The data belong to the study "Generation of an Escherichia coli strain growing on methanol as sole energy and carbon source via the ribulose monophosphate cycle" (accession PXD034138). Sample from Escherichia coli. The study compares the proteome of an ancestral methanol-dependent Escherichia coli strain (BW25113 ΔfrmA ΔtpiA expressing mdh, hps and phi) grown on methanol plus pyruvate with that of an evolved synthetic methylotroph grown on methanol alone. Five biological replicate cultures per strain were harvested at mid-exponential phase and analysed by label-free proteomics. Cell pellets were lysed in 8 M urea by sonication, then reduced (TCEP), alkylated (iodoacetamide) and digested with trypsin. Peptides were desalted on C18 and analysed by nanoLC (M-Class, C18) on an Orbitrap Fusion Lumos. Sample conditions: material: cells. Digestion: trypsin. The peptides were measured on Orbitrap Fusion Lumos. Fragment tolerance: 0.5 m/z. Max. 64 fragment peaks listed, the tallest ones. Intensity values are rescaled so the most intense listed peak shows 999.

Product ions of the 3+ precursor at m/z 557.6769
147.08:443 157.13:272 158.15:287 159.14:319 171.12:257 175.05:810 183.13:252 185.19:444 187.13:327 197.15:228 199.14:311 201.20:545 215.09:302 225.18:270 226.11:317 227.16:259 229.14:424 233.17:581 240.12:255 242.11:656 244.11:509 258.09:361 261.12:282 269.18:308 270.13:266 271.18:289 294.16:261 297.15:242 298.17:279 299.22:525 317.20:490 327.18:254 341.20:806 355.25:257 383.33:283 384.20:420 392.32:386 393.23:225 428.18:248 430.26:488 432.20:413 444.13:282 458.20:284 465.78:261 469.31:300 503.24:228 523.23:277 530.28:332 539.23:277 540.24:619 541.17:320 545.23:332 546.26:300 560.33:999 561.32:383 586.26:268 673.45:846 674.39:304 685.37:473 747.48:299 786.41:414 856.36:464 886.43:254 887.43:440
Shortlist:
1. SEKLQVVTLLGSLRK | 99%
Formula: C74H135N21O22 | Mass error: -0.1 ppm | Matched intensity: 26% | Bonds covered: 9 of 14 | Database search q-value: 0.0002 | Protein: Quinone reductase (chrR, P0AGE7) | Protein positions: 2-16 | Residues the ladder does not order: S1-L4, S12-R14
Ion assignments:
147.08 → y1
294.16 → b5^2
317.20 → a3
327.18 → b3-H2O
444.13 → y8^2
458.20 → b4
503.24 → y4
560.33 → y5
561.32 → y5 isotope
586.26 → b5
673.45 → y6
674.39 → y6 isotope
685.37 → b6
786.41 → y7
887.43 → y8